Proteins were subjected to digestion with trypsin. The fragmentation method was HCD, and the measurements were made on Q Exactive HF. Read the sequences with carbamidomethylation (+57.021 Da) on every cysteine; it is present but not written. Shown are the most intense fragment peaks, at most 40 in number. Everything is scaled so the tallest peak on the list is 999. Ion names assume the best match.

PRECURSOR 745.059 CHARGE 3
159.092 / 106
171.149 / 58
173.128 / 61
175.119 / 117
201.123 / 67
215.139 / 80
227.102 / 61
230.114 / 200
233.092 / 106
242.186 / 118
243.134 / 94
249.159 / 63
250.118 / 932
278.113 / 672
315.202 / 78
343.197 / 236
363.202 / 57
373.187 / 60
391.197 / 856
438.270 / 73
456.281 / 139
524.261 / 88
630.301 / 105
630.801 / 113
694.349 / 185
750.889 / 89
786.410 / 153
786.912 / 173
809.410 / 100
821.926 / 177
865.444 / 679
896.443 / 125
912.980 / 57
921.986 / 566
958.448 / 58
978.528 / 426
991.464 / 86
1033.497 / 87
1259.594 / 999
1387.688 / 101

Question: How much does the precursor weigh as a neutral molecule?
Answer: Taking the proton mass 1.00728 off the m/z and then multiplying by 3 gives 2232.155 Da.

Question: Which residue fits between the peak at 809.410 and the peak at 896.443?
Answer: Gap 87.033: serine (S), residue mass 87.032.

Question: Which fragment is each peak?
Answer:
- imm(W), 159.09
- LS-CO internal, 173.13
- y(1), 175.12
- LS internal, 201.12
- PE internal, 227.10
- SAA internal, 230.11
- LK internal, 242.19
- a(2), 250.12
- b(2), 278.11
- LSAA internal, 343.20
- a(3), 363.20
- b(3)-H2O, 373.19
- b(3), 391.20
- y(3), 524.26
- y(9)^2, 630.30
- y(9)^2 iso1, 630.80
- y(10)^2, 694.35
- y(11)^2, 750.89
- y(12)^2, 786.41
- y(12)^2 iso1, 786.91
- y(5), 809.41
- y(13)^2, 821.93
- y(14)^2, 865.44
- y(6), 896.44
- y(15)-H2O^2, 912.98
- y(15)^2, 921.99
- y(16)^2, 978.53
- y(7), 1033.50
- y(9), 1259.59
- y(10), 1387.69

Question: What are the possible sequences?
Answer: NYLLSAALKPEHSWVYWR (prob. 99%)

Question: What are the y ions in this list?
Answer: y1, y3, y5, y6, y7, y9, y10, y11, y12, y13, y14, y15 and y16.

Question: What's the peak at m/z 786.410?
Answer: The peak at m/z 786.410 is assigned to y(12)^2, which represents the last 12 residues (ALKPEHSWVYWR), charge 2+.